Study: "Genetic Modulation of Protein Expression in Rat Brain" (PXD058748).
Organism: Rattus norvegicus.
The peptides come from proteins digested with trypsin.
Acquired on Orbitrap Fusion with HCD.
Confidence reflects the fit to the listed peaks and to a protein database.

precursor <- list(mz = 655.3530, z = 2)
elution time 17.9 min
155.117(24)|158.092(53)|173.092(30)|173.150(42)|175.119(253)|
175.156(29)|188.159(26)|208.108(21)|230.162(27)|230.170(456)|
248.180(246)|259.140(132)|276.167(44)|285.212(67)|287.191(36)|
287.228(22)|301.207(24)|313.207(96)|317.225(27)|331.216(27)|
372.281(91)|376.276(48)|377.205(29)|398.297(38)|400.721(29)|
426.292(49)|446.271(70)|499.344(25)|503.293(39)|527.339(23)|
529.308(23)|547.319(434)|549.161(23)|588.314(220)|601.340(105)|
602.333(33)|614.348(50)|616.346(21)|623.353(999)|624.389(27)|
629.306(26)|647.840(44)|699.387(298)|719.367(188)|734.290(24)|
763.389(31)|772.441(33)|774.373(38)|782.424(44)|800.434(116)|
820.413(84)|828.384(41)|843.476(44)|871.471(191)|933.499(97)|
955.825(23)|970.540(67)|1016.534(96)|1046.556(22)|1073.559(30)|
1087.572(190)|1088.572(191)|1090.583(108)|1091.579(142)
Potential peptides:
#1 (tmt)-M(ox)LTGDTAVTR 99%
Mods: a TMT 6/10/11-plex tag on the N-terminus and oxidation on M1; Molecular formula: C51[13C]4H97N14[15N]O19S; Theoretical neutral mass: 1308.6910 Da; Error: +0.3 ppm; Share of listed intensity explained: 60%; Bond coverage: 7 of 9; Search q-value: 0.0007; Protein match: P-type phospholipid transporter (Abca1, A0A8I5ZLK5); Position in protein: 1960-1969; Precursor neutral mass: 1308.691 Da; Order not shown by the fragments: G4-D5, A7-V8
Assigned peaks:
y1 175.119
y2 276.167
y4 446.271
y5 547.319
y7 719.367
y8 820.413
y9 933.499
b1 377.205
b5 763.389
y1-NH3 158.092
y2-NH3 259.140
y5-H2O 529.308
b2-CH4SO 426.292
b3-CH4SO 527.339
b5-CH4SO 699.387
b6-CH4SO 800.434
b7-CH4SO 871.471
b8-CH4SO 970.540
b8-H2O 1016.534
precursor-CH4SO²⁺ 623.353
intact tag 230.170